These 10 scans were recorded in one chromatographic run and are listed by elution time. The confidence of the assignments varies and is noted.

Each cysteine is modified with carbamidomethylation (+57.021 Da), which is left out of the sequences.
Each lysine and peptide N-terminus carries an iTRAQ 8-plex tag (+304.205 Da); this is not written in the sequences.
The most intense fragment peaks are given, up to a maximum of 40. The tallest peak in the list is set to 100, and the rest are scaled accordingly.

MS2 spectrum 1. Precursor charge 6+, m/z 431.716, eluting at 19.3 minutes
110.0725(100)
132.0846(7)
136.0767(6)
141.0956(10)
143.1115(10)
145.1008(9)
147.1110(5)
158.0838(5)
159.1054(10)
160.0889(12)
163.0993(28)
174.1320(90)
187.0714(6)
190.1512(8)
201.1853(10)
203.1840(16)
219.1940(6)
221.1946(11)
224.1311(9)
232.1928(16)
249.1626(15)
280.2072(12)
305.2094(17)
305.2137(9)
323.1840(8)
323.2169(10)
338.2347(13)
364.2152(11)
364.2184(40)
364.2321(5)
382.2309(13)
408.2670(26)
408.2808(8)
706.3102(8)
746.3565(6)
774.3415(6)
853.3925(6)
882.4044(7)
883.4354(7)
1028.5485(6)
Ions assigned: -
Best candidate: no peptide assigned

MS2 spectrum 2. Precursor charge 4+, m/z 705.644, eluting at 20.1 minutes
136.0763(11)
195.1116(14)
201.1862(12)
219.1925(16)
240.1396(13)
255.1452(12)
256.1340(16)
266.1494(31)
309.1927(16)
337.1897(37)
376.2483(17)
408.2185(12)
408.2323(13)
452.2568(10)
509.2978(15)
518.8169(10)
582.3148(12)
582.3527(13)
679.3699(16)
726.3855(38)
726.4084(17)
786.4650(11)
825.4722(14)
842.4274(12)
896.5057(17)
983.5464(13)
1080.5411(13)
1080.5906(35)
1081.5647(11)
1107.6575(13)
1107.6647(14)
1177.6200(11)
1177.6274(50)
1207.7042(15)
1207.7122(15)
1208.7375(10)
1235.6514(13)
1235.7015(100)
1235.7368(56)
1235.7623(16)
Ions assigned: 255.1452 y2-NH3; 266.1494 internal PAP; 337.1897 internal PAPA; 376.2483 b1; 518.8169 b8++; 726.3855 y8; 786.4650 b14++; 825.4722 y9; 896.5057 y10; 983.5464 y11; 1080.5906 y12; 1107.6575 b9; 1177.6274 y13; 1235.7015 b10
Best candidate: AAPRPAPAAQPPAAAPPSAVGSPAAAPR
Chance of being right: 0.90

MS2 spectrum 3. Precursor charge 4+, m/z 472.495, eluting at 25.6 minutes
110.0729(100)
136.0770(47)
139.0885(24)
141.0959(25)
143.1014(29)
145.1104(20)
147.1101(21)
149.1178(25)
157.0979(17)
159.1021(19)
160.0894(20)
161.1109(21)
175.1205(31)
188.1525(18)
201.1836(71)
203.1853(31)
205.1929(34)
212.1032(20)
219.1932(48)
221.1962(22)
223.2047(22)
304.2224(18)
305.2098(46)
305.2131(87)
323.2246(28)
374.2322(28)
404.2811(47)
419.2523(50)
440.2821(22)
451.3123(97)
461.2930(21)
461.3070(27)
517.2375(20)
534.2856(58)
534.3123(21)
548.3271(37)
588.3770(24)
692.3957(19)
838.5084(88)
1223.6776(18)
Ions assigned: 110.0729 imm(H); 305.2131 intact tag; 419.2523 b1; 451.3123 y1; 534.2856 b2; 588.3770 y2
Best candidate: NDPNFEMFHK
Chance of being right: 0.55
Runners-up: none of these, 0.45

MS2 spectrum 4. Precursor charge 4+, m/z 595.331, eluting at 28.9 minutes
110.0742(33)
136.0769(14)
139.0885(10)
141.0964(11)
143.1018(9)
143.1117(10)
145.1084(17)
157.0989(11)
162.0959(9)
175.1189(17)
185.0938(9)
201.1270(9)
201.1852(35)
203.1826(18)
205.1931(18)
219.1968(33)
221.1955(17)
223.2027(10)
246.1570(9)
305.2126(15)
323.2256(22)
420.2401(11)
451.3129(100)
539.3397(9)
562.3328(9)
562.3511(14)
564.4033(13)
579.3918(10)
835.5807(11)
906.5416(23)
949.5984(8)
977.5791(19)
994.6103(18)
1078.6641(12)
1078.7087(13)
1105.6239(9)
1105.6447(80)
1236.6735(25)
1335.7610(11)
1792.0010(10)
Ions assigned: 305.2126 intact tag; 451.3129 y1; 562.3511 y2-NH3; 906.5416 b5; 977.5791 b6; 1105.6447 b7; 1236.6735 b8; 1335.7610 b9
Best candidate: RFGIQAQMVTTDFQK
Chance of being right: 0.90

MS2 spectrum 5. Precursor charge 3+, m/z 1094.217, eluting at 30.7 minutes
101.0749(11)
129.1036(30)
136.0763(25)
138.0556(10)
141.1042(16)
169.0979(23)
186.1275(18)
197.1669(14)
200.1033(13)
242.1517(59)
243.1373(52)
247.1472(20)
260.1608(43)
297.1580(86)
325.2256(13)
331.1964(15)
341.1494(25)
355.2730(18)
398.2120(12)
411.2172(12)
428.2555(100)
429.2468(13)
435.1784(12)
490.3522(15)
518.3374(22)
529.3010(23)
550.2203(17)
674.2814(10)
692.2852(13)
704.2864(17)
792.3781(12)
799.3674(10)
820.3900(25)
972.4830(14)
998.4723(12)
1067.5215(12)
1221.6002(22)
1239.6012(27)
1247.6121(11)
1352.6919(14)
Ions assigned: -
Best candidate: no peptide assigned

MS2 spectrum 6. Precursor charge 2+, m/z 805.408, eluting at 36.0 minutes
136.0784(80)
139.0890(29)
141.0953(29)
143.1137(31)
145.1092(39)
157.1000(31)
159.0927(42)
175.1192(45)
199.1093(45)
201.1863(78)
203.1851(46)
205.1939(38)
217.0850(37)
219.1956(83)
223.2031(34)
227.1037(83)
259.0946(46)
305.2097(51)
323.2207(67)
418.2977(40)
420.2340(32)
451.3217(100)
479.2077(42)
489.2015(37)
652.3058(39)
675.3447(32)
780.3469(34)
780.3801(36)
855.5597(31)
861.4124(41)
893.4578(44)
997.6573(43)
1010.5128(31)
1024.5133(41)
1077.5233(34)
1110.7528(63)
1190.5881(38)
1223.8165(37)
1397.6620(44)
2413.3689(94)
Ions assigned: -
Best candidate: no reliable match

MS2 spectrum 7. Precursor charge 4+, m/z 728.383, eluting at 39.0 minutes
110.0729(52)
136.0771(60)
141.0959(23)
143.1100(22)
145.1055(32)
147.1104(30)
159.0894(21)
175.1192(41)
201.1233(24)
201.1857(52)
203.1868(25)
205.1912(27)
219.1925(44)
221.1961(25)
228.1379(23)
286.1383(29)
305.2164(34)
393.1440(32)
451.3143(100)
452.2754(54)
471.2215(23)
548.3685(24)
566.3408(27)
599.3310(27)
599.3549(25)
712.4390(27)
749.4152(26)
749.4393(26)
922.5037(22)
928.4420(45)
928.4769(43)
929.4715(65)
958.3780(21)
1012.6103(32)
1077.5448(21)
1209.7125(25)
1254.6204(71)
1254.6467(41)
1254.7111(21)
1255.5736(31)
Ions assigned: -
Best candidate: none found

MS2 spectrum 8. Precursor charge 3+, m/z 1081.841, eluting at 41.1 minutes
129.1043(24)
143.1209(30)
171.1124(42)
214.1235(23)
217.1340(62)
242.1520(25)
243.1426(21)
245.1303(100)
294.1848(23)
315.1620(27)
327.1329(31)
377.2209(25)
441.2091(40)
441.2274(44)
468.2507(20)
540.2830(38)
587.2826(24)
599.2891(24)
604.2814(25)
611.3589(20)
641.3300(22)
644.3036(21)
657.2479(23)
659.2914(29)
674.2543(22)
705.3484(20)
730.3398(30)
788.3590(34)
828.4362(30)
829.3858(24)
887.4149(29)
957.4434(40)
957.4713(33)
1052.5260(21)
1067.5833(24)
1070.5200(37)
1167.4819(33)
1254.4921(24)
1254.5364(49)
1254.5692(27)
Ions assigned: -
Best candidate: unknown

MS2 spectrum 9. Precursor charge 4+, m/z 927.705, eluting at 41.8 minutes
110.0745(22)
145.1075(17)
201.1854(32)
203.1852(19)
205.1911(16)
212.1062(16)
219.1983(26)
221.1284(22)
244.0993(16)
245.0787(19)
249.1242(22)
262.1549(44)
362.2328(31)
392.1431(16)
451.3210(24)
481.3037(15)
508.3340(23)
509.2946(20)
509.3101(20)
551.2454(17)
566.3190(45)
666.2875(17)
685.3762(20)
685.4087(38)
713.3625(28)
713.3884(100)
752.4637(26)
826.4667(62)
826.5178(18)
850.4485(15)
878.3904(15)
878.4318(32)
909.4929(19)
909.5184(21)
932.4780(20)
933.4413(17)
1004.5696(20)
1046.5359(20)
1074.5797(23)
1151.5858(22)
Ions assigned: 221.1284 internal TF-CO; 249.1242 internal TF; 362.2328 b1; 392.1431 internal FED; 451.3210 y1; 481.3037 a2; 508.3340 y2; 509.3101 b2; 566.3190 b3; 713.3884 b4; 752.4637 y4; 826.4667 b5; 850.4485 y5-NH3; 909.5184 b6-H2O; 1004.5696 y6; 1074.5797 b7
Best candidate: GFGFITFEDEQSVDQAVNMHFHDIMGK
Chance of being right: 0.90

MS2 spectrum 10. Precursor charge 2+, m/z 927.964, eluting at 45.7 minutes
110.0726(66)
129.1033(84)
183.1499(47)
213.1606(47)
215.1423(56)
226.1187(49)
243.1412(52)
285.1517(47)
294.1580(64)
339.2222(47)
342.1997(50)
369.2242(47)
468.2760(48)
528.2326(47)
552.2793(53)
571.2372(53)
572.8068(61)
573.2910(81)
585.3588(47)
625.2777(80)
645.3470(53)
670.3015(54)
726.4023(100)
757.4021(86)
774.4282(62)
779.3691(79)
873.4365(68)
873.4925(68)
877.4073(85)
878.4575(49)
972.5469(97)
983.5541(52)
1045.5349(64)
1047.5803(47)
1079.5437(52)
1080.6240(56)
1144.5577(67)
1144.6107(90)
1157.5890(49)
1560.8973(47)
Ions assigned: -
Best candidate: unassigned

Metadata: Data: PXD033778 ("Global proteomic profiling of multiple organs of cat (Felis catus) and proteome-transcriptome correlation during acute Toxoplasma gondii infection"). Material from Felis catus was analysed. Sample details: time: 7 days post-infection. Protein cleavage by trypsin. The instrument in this experiment was TripleTOF 5600.